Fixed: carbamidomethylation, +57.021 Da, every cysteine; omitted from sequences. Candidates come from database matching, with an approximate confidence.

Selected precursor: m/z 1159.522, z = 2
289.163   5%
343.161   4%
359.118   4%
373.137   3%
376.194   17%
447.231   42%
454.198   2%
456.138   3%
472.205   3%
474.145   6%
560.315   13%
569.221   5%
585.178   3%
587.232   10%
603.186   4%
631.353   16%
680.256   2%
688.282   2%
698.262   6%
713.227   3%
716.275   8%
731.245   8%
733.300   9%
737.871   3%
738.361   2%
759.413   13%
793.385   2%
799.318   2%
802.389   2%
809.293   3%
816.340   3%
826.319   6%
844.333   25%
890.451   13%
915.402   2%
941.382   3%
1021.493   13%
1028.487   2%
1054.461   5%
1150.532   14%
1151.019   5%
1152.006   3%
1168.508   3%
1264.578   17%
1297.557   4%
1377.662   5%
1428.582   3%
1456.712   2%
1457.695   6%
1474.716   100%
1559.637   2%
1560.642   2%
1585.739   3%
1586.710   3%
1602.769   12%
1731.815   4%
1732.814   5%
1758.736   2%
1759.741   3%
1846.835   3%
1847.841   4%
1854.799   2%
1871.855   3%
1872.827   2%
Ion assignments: {"289.163": "y2", "343.161": "b4", "359.118": "internal GGDE", "373.137": "internal DEQ", "376.194": "y3", "447.231": "y4", "454.198": "b5-H2O", "472.205": "b5", "560.315": "y5", "569.221": "b6-H2O", "587.232": "b6", "631.353": "y6", "688.282": "a7", "698.262": "b7-H2O", "716.275": "b7", "759.413": "y7", "793.385": "y14-NH3 2+", "816.340": "a8", "826.319": "b8-H2O", "844.333": "b8", "890.451": "y8", "941.382": "b9", "1021.493": "y9", "1054.461": "b10", "1150.532": "y10", "1151.019": "precursor-NH3 2+", "1168.508": "b11", "1264.578": "y11", "1297.557": "b12", "1377.662": "y12", "1428.582": "b13", "1456.712": "y13-H2O", "1457.695": "y13-NH3", "1474.716": "y13", "1559.637": "b14", "1560.642": "b14 isotope", "1585.739": "y14-NH3", "1602.769": "y14", "1731.815": "y15", "1732.814": "y15 isotope", "1758.736": "b16", "1759.741": "b16 isotope", "1846.835": "y16", "1847.841": "y16 isotope", "1854.799": "b17-NH3"}
Best candidate: IGGDEDEQPLNEMMQAIASNR
P(correct): 0.99
Could also be: nothing close
From protein: C4-type zinc finger domain protein, DksA/TraR family (MXAN_5718, Q1D0G7)

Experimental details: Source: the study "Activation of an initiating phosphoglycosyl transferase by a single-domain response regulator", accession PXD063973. Organism(s): Myxococcus xanthus DK 1622. Recorded for this sample: strain: DK1622 background; material: cells. Proteolytic enzyme: trypsin. MS/MS on Orbitrap Exploris 480, fragmentation by HCD.